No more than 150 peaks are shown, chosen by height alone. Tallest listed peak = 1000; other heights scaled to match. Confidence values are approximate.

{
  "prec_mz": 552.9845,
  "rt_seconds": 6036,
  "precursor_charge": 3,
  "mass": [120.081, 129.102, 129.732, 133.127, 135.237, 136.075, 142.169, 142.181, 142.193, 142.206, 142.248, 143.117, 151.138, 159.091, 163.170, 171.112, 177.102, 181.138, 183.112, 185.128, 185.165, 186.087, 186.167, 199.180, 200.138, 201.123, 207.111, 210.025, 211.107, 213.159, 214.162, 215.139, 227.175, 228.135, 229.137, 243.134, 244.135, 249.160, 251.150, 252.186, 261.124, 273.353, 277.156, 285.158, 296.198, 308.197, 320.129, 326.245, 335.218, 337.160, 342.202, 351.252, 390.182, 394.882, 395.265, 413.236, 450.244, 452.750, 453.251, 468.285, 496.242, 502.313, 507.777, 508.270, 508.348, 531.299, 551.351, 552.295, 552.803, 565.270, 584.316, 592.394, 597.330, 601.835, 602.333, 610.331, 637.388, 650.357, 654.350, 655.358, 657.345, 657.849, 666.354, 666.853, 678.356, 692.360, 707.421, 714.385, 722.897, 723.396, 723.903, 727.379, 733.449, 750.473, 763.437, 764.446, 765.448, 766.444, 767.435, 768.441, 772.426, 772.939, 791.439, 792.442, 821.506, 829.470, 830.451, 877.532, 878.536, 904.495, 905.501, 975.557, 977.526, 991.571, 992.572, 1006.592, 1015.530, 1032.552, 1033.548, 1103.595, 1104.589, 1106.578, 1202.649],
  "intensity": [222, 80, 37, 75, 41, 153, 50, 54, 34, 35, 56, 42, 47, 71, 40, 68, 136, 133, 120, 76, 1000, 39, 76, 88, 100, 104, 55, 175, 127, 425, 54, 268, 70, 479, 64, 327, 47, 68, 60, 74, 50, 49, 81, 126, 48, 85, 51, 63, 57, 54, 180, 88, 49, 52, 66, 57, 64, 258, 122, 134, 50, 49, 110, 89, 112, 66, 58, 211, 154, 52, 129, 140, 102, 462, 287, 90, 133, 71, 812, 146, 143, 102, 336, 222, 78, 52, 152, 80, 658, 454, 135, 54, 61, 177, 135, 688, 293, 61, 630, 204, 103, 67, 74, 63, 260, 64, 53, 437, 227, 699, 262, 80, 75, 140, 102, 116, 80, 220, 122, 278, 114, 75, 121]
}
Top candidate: LVLEVAQHLGESTVR[Label:13C(6)]
P(correct): 99%
Theoretical neutral mass: 1655.9302 Da; Precursor error: +0.9 ppm; Explained intensity: 56%; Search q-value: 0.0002; Residues whose order the peaks leave open: S12-V14
Fragment ions:
185.165 → a2
654.350 → y6
904.495 → y8
722.897 → y13^2+
767.435 → y7
601.835 → y11^2+
723.396 → y13^2+ 13C
213.159 → b2
666.354 → y12^2+
243.134 → internal LE
602.333 → y11^2+ 13C
1103.595 → y10
215.139 → internal LE-28
905.501 → y8 13C
452.750 → y8^2+
666.853 → y12^2+ 13C
1032.552 → y9
768.441 → y7 13C
342.202 → internal VLE
655.358 → y6 13C
657.345 → y12-18^2+
723.903 → y13^2+ 13C2
468.285 → y4
181.138 → y1
1033.548 → y9 13C
453.251 → y8^2+ 13C
1202.649 → y11
183.112 → internal TV-18
1104.589 → y10 13C
507.777 → y9-18^2+
201.123 → internal TV
772.426 → y14^2+
657.849 → y12-18^2+ 13C
597.330 → y5
508.270 → y9-17^2+
1015.530 → y9-17
714.385 → y13-17^2+
186.167 → a2 13C
171.112 → internal VA
450.244 → internal AQHL
326.245 → b3
251.150 → internal HL
413.236 → internal LEVA
214.162 → b2 13C
337.160 → internal AQH
244.135 → internal LE 13C
143.117 → internal VA-28

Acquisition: This one is from Homo sapiens. The study captures proteins bound to CGG repeat RNA inside cells to find regulators of repeat-associated non-AUG (RAN) translation in FXTAS. HEK293T cells were SILAC-labelled, with light cells expressing a PP7-tagged AUG-nLuc control RNA, medium cells a CGG100 repeat RNA and heavy cells a GGGGCC70 repeat RNA. Tagged RNAs were pulled down via FLAG-tagged PP7 coat protein under basal conditions or after thapsigargin-induced stress, in two independent experiments. Sample conditions: strain: HEK293T; material: cells; extract: FLAG pull-down of PP7-tagged RNA. The protease here was trypsin. Peptides were fragmented with HCD and the spectra were recorded on Orbitrap Fusion.